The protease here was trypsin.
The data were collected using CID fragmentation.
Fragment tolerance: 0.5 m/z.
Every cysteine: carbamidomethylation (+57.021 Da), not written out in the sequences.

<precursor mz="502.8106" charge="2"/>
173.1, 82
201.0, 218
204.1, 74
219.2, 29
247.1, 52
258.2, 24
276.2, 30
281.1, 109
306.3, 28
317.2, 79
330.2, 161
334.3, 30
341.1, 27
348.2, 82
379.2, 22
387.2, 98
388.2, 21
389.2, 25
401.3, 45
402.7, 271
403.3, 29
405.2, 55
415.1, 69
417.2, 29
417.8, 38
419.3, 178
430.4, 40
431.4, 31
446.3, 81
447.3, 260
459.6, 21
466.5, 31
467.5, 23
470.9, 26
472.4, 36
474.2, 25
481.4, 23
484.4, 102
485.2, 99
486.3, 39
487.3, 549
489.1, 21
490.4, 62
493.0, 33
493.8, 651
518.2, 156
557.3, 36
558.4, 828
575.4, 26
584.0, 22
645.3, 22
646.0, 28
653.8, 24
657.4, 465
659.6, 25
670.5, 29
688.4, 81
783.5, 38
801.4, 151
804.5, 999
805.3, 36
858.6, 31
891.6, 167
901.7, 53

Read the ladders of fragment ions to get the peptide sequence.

Precursor m/z 502.8106 at 2+ works out to 1003.607 Da neutral mass.

Reading from the C-terminal end, the y series starts at water plus a proton (19.018):
y2 204.1: +185.1 = a mass that would fit A + N, or G + K/Q
y3 317.2: +113.1 = L/I
y4 430.4: +113.2 = L/I
y5 487.3: +56.9 = G
y6 558.4: +71.1 = A
y7 657.4: +99.0 = V
y8 804.5: +147.1 = F
y9 891.6: +87.1 = S
Beyond the last y ion, up to the whole peptide (MH+): 113.0 = L/I

The b series is read from the N-terminus and starts from a proton (1.007):
b2 201.0: +200.0 = a mass that would fit A + E, or L/I + S, or T + V
b3 348.2: +147.2 = F
b4 447.3: +99.1 = V
b5 518.2: +70.9 = A
b6 575.4: +57.2 = G
b7 688.4: +113.0 = L/I
b8 801.4: +113.0 = L/I
b9 858.6: +57.2 = G
What is left from the last b ion to MH+ less water: 128.0 = K/Q

We match the spectrum to LSFVAGLIGK, calculated mass 1003.607 Da. The ladders do not distinguish L from I or K from Q.

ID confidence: secure, 99%
Fragment annotation:
173.1: a2+
201.0: b2+
204.1: y2+
317.2: y3+
330.2: b3-H2O+
348.2: b3+
402.7: y8++
419.3: a4+
430.4: y4+
446.3: y9++
447.3: b4+
487.3: y5+
493.8: precursor-H2O++
518.2: b5+
557.3: b6-H2O+
558.4: y6+
575.4: b6+
657.4: y7+
688.4: b7+
783.5: b8-H2O+
801.4: b8+
804.5: y8+
858.6: b9+
891.6: y9+